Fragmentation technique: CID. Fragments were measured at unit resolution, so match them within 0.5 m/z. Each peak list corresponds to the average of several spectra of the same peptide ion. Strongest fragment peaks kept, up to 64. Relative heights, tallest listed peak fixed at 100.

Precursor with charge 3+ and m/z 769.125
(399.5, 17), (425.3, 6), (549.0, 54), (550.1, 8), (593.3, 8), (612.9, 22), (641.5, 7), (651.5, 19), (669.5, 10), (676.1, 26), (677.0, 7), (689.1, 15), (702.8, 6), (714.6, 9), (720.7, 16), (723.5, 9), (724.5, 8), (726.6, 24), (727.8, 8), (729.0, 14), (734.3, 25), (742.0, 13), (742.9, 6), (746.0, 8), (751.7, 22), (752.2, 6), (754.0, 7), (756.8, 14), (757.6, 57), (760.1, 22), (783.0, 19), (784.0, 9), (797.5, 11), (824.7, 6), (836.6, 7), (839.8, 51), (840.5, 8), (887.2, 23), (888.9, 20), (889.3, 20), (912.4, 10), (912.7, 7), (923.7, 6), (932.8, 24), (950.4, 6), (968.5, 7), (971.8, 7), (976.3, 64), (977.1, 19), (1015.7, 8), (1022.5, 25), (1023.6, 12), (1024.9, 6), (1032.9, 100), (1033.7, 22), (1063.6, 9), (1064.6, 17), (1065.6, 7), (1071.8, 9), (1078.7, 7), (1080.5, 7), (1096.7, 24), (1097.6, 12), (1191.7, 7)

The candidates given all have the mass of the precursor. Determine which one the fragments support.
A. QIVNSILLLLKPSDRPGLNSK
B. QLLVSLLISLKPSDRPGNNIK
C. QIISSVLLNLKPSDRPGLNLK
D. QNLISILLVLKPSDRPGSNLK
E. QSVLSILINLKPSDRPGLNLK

Answer: C

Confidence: 99%
Fragment ions: y_19^2+ (1032.9), y_18^2+ (976.3), y_10^2+ (549.0), y_15^2+ (839.8), y_17^2+ (932.8), y_13^2+ or y_20^3+ (726.6), y_10 (1096.7), y_11^2+ (612.9), y_16^2+ (889.3), y_14^2+ (783.0), y_7^2+ (399.5), b_20^3+ or y_20-H2O^3+ (720.7), y_10 13C (1097.6), y_7 (797.5), y_8 (912.4), y_12^2+ (669.5), b_7-H2O (723.5), b_14-H2O^2+ (746.0), y_16^3+ (593.3), y_6 (641.5), y_10-H2O (1078.7), b_9 (968.5), b_11-H2O (1191.7), b_8-H2O (836.6), y_17-H2O^2+ (923.7), b_4-NH3 (425.3)